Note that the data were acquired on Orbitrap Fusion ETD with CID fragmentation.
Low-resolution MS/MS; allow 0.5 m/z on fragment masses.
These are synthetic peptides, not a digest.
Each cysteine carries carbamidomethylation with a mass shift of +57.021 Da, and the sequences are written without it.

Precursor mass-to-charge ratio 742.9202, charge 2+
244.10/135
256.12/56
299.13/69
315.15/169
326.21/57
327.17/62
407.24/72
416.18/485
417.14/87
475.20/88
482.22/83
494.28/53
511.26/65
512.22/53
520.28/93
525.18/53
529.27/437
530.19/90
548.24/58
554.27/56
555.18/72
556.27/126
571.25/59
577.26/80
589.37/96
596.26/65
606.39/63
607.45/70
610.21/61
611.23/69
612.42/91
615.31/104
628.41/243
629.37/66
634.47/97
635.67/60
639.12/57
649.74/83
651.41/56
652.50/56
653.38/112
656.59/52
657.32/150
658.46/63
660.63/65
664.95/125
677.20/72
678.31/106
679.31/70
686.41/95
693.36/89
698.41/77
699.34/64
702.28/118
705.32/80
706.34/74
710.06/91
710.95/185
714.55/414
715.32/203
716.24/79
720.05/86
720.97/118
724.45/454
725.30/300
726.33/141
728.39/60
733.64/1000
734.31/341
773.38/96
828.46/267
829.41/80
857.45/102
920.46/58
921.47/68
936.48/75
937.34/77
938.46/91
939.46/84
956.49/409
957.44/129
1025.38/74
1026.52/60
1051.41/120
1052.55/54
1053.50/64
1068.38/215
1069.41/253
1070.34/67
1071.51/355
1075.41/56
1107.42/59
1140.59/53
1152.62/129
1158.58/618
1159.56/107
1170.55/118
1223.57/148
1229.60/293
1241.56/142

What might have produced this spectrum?
VGVASDQSLVLTAPK
Reliability: very strong

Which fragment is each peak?
733.64: prec-H2O^2+
1158.58: y11
416.18: y4
529.27: y5
956.49: y9
1071.51: y10
1229.60: y12
828.46: y8
1069.41: b11
628.41: y6
315.15: y3
657.32: b7
1223.57: b13-H2O
1241.56: b13
244.10: y2
957.44: y9 M+1
1152.62: b12-H2O
664.95: y13^2+
1170.55: b12
1159.56: y11 M+1
615.31: y12^2+
857.45: b9
938.46: b10-H2O or y9-H2O
530.19: y5 M+1
693.36: y14^2+
417.14: y4 M+1
299.13: a4
611.23: y6-NH3
1070.34: b11 M+1
629.37: y6 M+1
1053.50: y10-H2O
658.46: b7 M+1
327.17: b4
256.12: b3
1140.59: y11-H2O

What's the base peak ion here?
The ion observed at m/z 733.64 is prec-H2O^2+. It represents the whole peptide after loss of water.

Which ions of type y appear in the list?
y2, y3, y4, y5, y6, y8, y9, y10, y11, y12, y13 and y14.

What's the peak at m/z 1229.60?
The peak at m/z 1229.60 belongs to y12, i.e. the last 12 residues (ASDQSLVLTAPK), charge 1+.